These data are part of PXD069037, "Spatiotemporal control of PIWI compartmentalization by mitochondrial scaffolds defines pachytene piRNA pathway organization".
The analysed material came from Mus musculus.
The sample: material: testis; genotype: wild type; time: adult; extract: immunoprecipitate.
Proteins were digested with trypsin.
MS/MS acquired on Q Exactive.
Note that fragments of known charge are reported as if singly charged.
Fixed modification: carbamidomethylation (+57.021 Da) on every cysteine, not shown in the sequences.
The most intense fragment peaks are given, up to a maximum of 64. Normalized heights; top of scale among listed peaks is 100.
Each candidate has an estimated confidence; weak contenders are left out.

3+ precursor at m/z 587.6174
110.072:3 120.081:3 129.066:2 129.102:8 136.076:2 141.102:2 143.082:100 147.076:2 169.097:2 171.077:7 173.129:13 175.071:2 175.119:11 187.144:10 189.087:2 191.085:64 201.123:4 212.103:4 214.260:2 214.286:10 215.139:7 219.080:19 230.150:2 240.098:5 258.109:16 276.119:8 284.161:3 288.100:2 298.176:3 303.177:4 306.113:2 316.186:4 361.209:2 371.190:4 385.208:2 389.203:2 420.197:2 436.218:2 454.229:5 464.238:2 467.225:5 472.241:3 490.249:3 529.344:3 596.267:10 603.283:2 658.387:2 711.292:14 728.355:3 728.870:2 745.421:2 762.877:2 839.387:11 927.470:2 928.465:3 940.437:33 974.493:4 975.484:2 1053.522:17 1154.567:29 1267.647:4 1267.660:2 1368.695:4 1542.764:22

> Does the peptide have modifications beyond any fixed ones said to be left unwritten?
No, there is none to report.

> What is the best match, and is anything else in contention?
SMSSTLTLTKDEYER
Conf.: 0.99

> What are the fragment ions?
136.08 is imm. Y, 147.08 is internal SS-CO, 171.08 is internal ST-H2O, 175.07 is internal SS, 175.12 is y1, 187.14 is internal TL-CO, 189.09 is internal ST, 191.09 is a2, 215.14 is internal TL, 219.08 is b2, 230.15 is internal TK, 258.11 is internal SST-H2O, 276.12 is internal SST, 288.10 is b3-H2O, 298.18 is internal TLT-H2O, 306.11 is b3, 316.19 is internal TLT, 389.20 is internal SSTL, 420.20 is y6++, 467.23 is y3, 596.27 is y4, 711.29 is y5, 762.88 is y13-H2O++, 839.39 is y6, 940.44 is y7, 1053.52 is y8, 1154.57 is y9, 1267.65 is y10, 1368.70 is y11, 1542.76 is y13

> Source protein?
Immunoglobulin kappa constant (Igkc, P01837), residues 67 to 81; it is shared, with other genes numbering 13.